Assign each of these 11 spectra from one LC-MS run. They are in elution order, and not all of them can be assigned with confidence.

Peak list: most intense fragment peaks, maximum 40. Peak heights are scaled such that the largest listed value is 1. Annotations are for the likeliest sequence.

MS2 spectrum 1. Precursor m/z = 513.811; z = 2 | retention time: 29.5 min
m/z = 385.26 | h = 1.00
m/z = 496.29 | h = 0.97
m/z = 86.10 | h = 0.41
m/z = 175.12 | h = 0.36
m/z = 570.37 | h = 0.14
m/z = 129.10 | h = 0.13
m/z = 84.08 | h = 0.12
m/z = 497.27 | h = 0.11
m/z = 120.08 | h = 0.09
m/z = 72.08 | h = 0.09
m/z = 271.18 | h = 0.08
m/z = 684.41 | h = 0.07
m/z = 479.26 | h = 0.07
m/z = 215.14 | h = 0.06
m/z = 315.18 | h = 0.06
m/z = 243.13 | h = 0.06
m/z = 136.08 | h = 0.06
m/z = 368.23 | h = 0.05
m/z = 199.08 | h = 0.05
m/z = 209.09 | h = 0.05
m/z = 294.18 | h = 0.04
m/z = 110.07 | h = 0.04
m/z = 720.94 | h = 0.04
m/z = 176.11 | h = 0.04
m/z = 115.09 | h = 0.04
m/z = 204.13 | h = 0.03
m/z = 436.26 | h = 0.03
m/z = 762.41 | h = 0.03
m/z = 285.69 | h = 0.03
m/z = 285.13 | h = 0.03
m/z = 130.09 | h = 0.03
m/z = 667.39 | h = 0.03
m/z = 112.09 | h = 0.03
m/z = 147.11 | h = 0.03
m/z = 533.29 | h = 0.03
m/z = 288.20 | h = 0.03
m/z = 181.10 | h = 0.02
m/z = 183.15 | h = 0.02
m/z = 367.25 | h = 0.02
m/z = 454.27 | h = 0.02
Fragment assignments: nothing assigned
Proposed sequence: unknown

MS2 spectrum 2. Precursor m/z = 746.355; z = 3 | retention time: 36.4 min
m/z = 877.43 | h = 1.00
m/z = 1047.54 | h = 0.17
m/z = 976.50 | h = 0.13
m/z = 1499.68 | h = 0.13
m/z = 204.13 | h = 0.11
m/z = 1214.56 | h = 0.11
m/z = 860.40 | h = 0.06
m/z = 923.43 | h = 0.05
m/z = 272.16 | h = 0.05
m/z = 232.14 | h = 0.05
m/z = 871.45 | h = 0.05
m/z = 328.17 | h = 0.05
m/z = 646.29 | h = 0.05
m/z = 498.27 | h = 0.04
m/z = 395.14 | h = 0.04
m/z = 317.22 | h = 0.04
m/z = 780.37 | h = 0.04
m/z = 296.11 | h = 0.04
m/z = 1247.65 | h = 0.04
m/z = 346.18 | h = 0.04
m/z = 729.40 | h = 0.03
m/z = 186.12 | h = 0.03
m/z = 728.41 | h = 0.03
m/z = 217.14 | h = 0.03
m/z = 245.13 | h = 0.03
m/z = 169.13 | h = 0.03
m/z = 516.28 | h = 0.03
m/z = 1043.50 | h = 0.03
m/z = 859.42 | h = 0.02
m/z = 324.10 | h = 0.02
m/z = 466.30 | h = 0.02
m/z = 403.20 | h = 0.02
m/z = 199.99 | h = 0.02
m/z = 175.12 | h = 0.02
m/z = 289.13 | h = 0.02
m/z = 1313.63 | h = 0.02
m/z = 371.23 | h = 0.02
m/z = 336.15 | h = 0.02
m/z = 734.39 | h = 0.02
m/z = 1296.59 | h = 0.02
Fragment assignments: nothing assigned
Proposed sequence: not identified
Seems to contain ions of: KC[+57.0215]YATIGEVGNGDHMNTALGK [z=3] - y2+ at 204.13, b2+ at 289.13, y3+ at 317.22, y7+ at 734.39, y8+ at 871.45, b8+ at 923.43, y10+ at 1043.50, y12+ at 1214.56, y13+ at 1313.63, y15+ at 1499.68

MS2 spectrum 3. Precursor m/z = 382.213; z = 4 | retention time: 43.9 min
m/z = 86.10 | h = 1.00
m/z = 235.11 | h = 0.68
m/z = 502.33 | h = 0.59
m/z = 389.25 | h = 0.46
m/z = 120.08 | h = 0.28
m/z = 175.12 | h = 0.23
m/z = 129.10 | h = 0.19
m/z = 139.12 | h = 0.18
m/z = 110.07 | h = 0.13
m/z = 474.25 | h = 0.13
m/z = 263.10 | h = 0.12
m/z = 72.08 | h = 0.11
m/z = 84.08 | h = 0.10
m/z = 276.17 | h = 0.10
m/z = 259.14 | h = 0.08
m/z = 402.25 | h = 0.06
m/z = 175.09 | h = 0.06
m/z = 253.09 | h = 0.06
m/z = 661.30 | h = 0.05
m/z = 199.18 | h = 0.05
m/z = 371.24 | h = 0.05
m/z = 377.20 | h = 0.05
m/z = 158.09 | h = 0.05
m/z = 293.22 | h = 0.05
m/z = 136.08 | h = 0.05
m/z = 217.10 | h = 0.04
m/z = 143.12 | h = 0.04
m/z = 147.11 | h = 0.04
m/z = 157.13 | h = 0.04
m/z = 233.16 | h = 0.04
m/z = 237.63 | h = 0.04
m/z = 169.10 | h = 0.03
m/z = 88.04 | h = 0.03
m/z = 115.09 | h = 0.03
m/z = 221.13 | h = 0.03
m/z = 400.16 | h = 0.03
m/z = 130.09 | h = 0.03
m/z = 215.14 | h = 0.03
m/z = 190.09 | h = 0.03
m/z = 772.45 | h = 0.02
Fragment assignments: y1+ at 175.12, y3+ at 377.20, y4+ at 474.25, y4++ at 237.63, y7+ at 772.45, y1-NH3+ at 158.09, a2+ at 157.13, internal FHD at 400.16, Imm-K-NH3 at 84.08, Imm-L/I at 86.10, Imm-D at 88.04, Imm-H at 110.07, Imm-F at 120.08
Proposed sequence: LAGLFHDIGKPAMR
How sure: fair
Next best: none found

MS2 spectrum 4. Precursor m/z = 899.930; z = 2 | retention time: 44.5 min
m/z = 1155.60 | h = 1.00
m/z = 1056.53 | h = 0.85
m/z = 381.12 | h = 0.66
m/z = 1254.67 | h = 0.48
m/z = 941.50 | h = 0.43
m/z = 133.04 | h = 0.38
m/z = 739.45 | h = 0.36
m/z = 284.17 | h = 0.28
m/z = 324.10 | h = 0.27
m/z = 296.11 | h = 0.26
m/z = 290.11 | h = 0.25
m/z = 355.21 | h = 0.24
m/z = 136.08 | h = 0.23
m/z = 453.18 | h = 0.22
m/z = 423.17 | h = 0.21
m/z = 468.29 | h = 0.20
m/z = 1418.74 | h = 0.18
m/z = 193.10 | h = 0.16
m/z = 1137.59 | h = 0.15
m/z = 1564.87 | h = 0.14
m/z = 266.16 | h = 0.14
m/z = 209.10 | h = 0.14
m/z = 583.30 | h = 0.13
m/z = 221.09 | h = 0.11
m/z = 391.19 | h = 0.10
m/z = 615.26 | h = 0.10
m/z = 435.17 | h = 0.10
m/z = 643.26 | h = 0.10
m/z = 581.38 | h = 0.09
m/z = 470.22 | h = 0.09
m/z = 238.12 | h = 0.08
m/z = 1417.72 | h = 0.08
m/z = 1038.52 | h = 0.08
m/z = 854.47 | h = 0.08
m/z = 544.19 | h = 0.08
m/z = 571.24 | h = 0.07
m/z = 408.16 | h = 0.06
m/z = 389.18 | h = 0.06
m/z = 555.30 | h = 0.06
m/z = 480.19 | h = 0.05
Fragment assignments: nothing assigned
Proposed sequence: no peptide assigned
Seems to contain ions of: GYC[+57.0215]YVVDSDGTIIAHK [z=2] - b2+ at 221.09, y2+ at 284.17, y3+ at 355.21, b3+ at 381.12, y4+ at 468.29, b4+ at 544.19, y5+ at 581.38, b5+ at 643.26, y7+ at 739.45, y8+ at 854.47, y9+ at 941.50, y10+ at 1056.53, y11+ at 1155.60, y12+ at 1254.67, y13+ at 1417.72

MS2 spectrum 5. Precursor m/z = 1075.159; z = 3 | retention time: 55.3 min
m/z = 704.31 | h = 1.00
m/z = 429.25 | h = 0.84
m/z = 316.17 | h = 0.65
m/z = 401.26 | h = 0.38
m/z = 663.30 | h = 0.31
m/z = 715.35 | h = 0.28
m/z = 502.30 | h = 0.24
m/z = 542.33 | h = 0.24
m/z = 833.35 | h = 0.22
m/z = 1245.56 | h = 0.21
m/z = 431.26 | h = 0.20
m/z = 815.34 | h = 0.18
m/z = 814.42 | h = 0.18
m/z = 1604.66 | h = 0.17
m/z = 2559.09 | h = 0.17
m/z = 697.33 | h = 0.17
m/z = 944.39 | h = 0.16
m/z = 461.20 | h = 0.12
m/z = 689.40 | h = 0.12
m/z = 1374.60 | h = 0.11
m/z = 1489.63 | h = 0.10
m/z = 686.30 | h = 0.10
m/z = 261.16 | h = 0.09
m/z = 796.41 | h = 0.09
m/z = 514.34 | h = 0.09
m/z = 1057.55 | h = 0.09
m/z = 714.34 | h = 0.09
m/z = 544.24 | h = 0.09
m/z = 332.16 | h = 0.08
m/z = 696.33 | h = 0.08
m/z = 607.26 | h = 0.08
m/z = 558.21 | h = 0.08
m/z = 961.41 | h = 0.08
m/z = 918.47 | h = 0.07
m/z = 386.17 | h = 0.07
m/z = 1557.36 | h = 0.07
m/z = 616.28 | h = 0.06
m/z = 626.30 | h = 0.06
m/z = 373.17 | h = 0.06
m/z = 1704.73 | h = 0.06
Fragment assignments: nothing assigned
Proposed sequence: unassigned

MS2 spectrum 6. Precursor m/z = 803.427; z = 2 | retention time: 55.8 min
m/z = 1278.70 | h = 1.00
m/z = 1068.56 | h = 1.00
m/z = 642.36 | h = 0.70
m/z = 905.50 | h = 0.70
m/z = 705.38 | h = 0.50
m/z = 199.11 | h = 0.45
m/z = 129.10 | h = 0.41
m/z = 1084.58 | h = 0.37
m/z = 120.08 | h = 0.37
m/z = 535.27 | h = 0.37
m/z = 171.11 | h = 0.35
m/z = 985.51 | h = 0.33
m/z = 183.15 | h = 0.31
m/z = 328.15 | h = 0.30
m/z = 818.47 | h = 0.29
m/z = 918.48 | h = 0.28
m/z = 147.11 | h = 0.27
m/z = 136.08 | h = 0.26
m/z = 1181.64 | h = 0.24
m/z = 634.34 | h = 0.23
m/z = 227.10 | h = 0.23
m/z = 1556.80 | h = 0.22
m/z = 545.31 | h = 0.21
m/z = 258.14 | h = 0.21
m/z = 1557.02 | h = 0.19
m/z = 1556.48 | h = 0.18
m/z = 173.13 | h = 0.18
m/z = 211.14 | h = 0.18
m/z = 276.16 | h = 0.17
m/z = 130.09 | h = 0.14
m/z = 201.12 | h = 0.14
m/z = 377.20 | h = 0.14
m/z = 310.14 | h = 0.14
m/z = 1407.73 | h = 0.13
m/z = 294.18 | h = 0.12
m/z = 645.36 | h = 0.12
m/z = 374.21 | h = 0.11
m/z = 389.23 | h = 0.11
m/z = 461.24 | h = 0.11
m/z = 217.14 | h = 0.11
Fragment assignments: nothing assigned
Proposed sequence: no confident match

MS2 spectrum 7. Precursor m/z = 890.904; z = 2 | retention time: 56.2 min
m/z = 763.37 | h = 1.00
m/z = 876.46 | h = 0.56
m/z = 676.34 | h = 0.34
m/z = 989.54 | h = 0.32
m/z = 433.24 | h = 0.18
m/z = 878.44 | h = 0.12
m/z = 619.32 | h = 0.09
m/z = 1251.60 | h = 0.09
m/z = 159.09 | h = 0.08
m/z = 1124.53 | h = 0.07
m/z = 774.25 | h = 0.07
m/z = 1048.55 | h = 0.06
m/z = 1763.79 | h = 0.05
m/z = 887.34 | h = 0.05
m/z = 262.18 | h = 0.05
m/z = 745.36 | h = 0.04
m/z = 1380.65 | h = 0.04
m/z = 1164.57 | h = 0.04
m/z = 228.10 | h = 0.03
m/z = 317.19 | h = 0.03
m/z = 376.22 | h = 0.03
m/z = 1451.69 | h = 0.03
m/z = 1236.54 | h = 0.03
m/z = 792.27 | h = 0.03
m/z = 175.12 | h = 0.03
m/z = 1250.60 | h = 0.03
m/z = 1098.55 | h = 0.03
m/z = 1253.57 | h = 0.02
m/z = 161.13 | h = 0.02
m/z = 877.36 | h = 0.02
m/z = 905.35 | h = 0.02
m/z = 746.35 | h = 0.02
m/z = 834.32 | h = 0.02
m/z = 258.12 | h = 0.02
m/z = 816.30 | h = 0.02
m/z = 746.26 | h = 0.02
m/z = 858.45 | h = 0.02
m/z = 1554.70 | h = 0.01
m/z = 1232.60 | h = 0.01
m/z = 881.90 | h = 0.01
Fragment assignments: y1+ at 175.12, y8+ at 876.46, y9+ at 989.54, y12+ at 1380.65, b7+ at 792.27, b8+ at 905.35, y8-H2O+ at 858.45, b7-H2O+ at 774.25, b8-H2O+ at 887.34, a8+ at 877.36, precursor-H2O++ at 881.90
Proposed sequence: SESPDEM[+15.9949]IGKSDSLNR
How sure: tentative
Next best: none found

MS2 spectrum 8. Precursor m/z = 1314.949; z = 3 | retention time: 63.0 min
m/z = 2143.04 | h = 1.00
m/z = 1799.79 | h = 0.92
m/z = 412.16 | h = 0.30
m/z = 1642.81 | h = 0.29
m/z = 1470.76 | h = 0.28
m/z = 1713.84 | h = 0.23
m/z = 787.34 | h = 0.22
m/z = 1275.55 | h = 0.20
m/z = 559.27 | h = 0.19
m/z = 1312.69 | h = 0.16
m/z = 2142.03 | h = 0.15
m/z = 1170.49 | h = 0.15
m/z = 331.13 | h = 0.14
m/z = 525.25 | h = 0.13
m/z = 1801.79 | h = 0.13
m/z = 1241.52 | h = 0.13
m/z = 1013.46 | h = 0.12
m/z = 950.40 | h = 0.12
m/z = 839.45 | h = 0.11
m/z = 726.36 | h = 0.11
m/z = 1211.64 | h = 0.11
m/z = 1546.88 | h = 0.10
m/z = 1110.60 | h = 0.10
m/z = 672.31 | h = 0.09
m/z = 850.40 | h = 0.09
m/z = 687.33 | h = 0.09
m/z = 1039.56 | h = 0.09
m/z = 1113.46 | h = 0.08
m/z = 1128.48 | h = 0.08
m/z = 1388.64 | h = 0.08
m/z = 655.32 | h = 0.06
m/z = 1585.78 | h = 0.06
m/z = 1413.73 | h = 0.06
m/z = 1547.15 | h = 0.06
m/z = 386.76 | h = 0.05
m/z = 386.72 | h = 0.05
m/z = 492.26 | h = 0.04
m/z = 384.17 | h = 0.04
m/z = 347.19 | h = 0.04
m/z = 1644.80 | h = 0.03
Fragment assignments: nothing assigned
Proposed sequence: no confident match

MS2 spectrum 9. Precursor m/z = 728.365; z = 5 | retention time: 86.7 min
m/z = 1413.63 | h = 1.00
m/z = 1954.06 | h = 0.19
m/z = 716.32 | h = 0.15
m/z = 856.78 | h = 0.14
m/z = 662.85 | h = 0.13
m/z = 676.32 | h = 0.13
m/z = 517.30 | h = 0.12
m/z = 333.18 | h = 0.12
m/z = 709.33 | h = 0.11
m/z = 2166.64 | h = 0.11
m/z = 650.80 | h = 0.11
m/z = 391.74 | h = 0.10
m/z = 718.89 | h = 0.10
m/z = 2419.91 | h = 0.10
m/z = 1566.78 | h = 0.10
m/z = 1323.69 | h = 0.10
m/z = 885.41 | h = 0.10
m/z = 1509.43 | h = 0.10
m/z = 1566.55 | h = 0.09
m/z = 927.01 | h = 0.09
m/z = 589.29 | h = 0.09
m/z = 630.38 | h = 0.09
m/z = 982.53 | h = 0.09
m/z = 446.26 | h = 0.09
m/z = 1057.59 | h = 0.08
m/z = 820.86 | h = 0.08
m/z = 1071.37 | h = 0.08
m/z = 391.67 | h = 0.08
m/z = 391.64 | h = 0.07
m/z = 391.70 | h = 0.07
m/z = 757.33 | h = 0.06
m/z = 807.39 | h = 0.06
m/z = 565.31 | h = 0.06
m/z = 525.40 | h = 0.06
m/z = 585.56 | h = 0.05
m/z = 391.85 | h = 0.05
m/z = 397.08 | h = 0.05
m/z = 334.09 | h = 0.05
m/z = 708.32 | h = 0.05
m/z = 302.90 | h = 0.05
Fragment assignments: y3+ at 333.18, y4+ at 446.26, y5+ at 517.30, y6+ at 630.38, y10+ at 1057.59, y12+ at 1323.69, y13++ at 718.89, y17++ at 927.01, b13++ at 716.32, y18-NH3++ at 982.53, b13-H2O+ at 1413.63, b15-NH3++ at 820.86
Proposed sequence: EAADAYHHAHTLNPEQGLFVLHEANELLALGEK
How sure: good
Next best: none found
Share of listed intensity explained: 46%; Bond coverage: 9 of 32; Order taken from the database: E1-N13, P14-Q16, G17-V20, H22-E23, A24-L27, G31-K33

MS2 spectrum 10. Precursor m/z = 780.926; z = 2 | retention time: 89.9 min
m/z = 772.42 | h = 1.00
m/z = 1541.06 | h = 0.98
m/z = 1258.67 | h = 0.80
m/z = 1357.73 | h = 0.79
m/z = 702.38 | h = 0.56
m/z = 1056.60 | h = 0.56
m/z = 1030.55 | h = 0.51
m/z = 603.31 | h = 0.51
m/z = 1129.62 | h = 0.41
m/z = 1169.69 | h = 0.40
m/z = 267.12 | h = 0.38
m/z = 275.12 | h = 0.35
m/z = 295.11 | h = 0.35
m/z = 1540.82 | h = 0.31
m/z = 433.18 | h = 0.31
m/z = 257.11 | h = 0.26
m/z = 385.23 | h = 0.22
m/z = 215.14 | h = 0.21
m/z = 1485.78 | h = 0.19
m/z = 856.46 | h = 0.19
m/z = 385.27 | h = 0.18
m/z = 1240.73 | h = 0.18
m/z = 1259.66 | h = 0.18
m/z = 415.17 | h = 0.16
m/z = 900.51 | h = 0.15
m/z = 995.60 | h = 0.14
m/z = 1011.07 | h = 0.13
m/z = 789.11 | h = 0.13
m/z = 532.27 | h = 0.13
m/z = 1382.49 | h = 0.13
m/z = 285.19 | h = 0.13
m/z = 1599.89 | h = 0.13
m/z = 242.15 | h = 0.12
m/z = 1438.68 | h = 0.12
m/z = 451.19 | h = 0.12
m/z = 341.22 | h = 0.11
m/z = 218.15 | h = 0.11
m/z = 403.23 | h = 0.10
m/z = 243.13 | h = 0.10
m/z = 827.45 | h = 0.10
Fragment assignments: nothing assigned
Proposed sequence: not identified

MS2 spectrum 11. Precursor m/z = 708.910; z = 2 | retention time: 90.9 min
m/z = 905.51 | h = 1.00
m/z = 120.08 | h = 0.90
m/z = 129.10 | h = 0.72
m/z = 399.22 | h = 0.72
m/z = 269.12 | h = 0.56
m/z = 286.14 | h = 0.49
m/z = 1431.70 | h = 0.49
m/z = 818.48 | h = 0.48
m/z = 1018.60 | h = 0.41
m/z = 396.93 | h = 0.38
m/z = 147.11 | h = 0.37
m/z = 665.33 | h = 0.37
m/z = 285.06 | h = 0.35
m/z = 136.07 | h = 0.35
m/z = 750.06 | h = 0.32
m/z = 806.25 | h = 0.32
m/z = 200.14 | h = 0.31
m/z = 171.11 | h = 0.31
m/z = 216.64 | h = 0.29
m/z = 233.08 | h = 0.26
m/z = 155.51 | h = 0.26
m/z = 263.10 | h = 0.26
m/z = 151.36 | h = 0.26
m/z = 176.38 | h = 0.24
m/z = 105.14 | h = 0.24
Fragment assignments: y1+ at 147.11, y8+ at 818.48, y9+ at 905.51, y10+ at 1018.60, b2+ at 171.11, b4+ at 399.22, y1-H2O+ at 129.10, internal GLD at 286.14
Proposed sequence: LGLDLSGGMSIIIK
How sure: good
Next best: none found
Share of listed intensity explained: 42%; Bond coverage: 5 of 13; Order taken from the database: L1-G2, L3-D4, G7-I13

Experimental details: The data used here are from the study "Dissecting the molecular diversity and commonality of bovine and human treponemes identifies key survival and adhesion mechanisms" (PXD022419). Sample details: organism: Treponema phagedenis; material: cell pellet. The peptides come from proteins digested with trypsin. Mass spectrometer used: Q Exactive.